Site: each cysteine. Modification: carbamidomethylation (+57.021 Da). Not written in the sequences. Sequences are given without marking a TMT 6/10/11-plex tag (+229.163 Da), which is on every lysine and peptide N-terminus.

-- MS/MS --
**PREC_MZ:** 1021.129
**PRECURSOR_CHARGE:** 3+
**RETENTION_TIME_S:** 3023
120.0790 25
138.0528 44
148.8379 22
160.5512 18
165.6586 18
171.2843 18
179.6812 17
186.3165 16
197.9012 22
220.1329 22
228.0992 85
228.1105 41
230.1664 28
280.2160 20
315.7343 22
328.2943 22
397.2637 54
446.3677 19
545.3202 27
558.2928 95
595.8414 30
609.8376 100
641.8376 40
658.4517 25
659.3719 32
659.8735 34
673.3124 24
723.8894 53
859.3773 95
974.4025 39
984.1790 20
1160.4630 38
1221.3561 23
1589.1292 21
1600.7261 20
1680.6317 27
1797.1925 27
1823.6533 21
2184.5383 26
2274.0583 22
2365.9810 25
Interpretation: KAYM(+15.99)QGEVEFEDGEN(+0.98)GEDGAASPR (fairly confident)
Modifications: oxidation on M4 and deamidation on N15 | Calculated mass: 3060.4024 Da | Intensity explained: 32% | Cleavages seen: 8 of 23 | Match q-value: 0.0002 | From protein: Inositol 1,4,5-trisphosphate-gated calcium channel ITPR1 (Itpr1, P11881) | Protein's organism: Mus musculus | Measured neutral mass: 3060.365 Da | Order not fixed by the main ion series: K1-A2, Y3-E7, E9-D12, G13-E14, G16-E17, G19-R24
Explained peaks: y6 = 558.2928; y7 = 673.3124; y9 = 859.3773; y10 = 974.4025; y12 = 1160.4630; y16 = 1680.6317; b2 = 658.4517; b7^2 = 641.8376; imm(F) = 120.0790; intact tag = 230.1664

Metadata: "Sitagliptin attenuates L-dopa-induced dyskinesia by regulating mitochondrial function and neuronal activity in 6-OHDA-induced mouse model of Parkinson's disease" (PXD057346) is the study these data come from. Derived from Mus musculus. Sample details: run type: fraction series; material: striatum; mixed conditions: vehicle + L-dopa and sitagliptin + L-dopa; fraction: fraction 03. Digestion was done with trypsin. Recorded with HCD fragmentation (instrument: Orbitrap Exploris 240).